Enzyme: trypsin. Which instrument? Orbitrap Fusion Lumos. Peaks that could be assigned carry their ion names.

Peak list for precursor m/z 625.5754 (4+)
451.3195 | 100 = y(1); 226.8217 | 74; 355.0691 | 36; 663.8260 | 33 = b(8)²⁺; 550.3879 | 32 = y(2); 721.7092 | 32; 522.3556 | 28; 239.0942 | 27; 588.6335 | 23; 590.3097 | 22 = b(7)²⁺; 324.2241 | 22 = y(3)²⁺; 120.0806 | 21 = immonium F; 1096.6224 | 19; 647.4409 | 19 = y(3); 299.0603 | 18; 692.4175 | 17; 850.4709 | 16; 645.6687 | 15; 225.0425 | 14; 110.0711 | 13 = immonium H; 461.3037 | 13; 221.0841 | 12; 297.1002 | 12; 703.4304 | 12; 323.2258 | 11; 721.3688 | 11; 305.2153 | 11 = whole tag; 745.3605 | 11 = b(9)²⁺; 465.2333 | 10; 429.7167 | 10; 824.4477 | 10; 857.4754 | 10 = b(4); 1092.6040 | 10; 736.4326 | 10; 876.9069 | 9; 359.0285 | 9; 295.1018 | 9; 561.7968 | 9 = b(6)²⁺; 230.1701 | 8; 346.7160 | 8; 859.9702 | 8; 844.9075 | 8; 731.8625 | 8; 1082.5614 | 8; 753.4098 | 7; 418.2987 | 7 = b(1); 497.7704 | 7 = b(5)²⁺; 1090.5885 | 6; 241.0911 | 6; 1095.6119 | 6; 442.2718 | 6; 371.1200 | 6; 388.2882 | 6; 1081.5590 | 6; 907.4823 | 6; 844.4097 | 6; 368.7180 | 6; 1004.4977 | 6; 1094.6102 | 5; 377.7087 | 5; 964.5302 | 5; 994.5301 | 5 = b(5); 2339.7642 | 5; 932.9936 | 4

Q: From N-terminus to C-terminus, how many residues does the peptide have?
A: Peptide length = 15 residues.

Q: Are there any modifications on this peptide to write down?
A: Yes. To report: a TMTpro tag on the N-terminus, oxidation on M8 and a TMTpro tag on K15.

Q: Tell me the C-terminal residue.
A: It is lysine (K).

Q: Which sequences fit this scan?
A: (tmtpro)-LEFYHQGM(ox)YFDTPVK(tmtpro)
Posterior probability: 0.99

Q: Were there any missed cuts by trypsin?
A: None present.